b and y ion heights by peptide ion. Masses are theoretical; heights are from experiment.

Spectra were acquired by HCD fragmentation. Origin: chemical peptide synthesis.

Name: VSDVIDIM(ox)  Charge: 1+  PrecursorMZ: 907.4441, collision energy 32
166.0532 54 <y1>
187.1077 10 <b2>
279.1373 39 <y2>
302.1347 100 <b3>
394.1642 9 <y3>
401.2031 52 <b4>
507.2483 8 <y4>
514.2871 12 <b5>
629.3141 31 <b6>

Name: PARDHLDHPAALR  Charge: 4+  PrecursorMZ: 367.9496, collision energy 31
169.0972 12 <b2>
175.1190 29 <y1>
220.6162 7 <b4++>
264.1686 61 <y5++>
288.2030 7 <y2>
289.1457 10 <b5++>
314.8229 4 <b8+++>
325.1983 2 <b3>
332.6981 4 <y6++>
345.6877 4 <b6++>
359.2401 59 <y3>
403.2012 27 <b7++>
430.2773 100 <y4>
440.2252 14 <b4>
446.7536 2 <y8++>
457.9128 7 <y12+++>
471.7307 23 <b8++>
515.2831 2 <y9++>
527.3300 59 <y5>
577.2841 16 <b5>
664.3889 6 <y6>
690.3682 10 <b6>
779.4158 2 <y7>
805.3951 40 <b7>

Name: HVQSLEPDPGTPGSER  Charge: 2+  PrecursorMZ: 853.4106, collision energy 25
237.1346 35 <b2>
365.1932 6 <b3>
545.2678 12 <y5>
565.3093 12 <b5>
694.3519 47 <b6>
800.3897 100 <y8>
906.4316 53 <b8>
1012.4694 41 <y10>
1141.5120 12 <y11>
1341.6281 6 <y13>
1469.6866 24 <y14>

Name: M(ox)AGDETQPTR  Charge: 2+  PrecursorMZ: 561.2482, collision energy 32
175.1190 16 <y1>
219.0798 50 <b2>
373.2194 91 <y3>
391.1282 11 <b4>
501.2780 13 <y4>
602.3256 35 <y5>
731.3682 24 <y6>
846.3952 24 <y7>
903.4166 100 <y8>
974.4537 33 <y9>

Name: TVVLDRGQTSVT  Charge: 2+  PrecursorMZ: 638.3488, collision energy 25
120.0655 11 <y1>
201.1234 100 <b2>
219.1339 17 <y2>
300.1918 53 <b3>
306.1660 4 <y3>
407.2137 5 <y4>
413.2758 9 <b4>
435.2456 4 <b8++>
485.7694 8 <b9++>
488.7565 8 <y9++>
528.3028 1 <b5>
529.2855 33 <b10++>
538.2908 35 <y10++>
578.8196 15 <b11++>
587.8250 2 <y11++>
592.2937 2 <y6>
684.4039 6 <b6>
741.4254 1 <b7>
748.3948 2 <y7>
863.4218 48 <y8>
869.4839 13 <b8>
970.5316 13 <b9>
976.5058 58 <y9>
1057.5636 36 <b10>
1075.5742 75 <y10>
1156.6321 11 <b11>

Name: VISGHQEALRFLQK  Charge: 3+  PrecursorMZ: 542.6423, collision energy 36
147.1128 24 <y1>
213.1598 24 <b2>
275.1714 10 <y2>
388.2554 4 <y3>
438.2767 1 <y7++>
535.3239 8 <y4>
546.3015 5 <b10++>
566.8273 10 <y9++>
619.8356 5 <b11++>
635.3568 47 <y10++>
663.8675 21 <y11++>
691.4250 16 <y5>
707.3835 100 <y12++>
740.4070 2 <b13++>
763.9255 21 <y13++>
804.5090 14 <y6>
875.5461 27 <y7>
1004.5887 59 <y8>
1132.6473 52 <y9>

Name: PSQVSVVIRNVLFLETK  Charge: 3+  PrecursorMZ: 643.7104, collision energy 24
147.1128 8 <y1>
185.0921 28 <b2>
248.1605 25 <y2>
313.1506 22 <b3>
412.2191 19 <b4>
483.7902 3 <b9++>
499.2511 7 <b5>
540.8116 8 <b10++>
590.3458 9 <b11++>
598.3195 3 <b6>
616.8717 7 <y10++>
637.3555 36 <y5>
646.8879 8 <b12++>
666.4059 15 <y11++>
715.9401 17 <y12++>
720.4221 9 <b13++>
750.4396 10 <y6>
759.4561 81 <y13++>
776.9641 8 <b14++>
808.9904 72 <y14++>
841.4854 15 <b15++>
873.0197 100 <y15++>
916.5356 100 <y16++>